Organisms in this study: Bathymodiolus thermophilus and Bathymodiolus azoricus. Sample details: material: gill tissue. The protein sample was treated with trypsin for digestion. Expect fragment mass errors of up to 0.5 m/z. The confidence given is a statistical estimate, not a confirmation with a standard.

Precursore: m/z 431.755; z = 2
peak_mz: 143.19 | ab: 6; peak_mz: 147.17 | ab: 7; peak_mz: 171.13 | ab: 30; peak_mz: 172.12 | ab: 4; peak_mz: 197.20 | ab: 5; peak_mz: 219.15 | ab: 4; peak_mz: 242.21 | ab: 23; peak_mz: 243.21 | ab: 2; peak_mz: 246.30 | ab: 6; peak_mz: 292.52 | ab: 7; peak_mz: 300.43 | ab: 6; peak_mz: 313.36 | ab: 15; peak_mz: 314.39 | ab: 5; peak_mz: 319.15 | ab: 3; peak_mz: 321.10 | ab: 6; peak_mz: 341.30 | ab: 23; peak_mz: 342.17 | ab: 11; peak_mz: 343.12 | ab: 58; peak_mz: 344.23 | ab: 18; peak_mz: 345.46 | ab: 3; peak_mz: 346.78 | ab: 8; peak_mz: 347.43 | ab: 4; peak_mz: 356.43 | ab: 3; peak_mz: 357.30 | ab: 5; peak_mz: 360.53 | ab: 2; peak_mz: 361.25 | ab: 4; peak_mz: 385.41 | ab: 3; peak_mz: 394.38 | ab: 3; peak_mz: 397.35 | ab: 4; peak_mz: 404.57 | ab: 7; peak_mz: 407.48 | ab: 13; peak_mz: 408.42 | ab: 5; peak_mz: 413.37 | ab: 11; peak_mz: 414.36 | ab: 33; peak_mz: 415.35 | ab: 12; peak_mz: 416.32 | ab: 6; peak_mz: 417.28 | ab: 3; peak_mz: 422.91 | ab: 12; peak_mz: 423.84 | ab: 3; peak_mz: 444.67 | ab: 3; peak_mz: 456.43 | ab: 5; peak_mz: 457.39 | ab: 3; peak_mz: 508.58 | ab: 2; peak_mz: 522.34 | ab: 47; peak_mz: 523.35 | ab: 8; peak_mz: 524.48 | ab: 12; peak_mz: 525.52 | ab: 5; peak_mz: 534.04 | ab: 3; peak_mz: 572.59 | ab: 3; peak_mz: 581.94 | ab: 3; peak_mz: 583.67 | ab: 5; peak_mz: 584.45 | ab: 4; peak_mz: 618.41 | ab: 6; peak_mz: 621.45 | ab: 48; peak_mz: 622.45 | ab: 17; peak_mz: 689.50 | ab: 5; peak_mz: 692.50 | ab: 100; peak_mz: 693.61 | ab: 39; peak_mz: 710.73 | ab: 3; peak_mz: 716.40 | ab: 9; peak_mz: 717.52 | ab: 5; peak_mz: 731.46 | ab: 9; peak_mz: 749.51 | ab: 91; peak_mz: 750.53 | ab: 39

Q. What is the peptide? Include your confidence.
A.
1) LGAVDFLK, 99%

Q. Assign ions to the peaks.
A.
- 147.17: y1
- 407.48: y3
- 522.34: y4
- 621.45: y5
- 692.50: y6
- 346.78: y6^2
- 749.51: y7
- 171.13: b2
- 242.21: b3
- 341.30: b4
- 456.43: b5
- 716.40: b7
- 731.46: y7-H2O
- 143.19: a2
- 422.91: p-H2O^2
- 523.35: y4+i
- 622.45: y5+i
- 693.61: y6+i
- 717.52: b7+i
- 750.53: y7+i

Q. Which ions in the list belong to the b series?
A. b2, b3, b4, b5 and b7.

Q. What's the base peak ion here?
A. The signal at m/z 692.50 corresponds to y6, namely the last 6 residues (AVDFLK), charge 1+.

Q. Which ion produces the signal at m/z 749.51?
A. m/z 749.51 represents y7, namely the last 7 residues (GAVDFLK), charge 1+.

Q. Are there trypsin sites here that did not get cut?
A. Zero.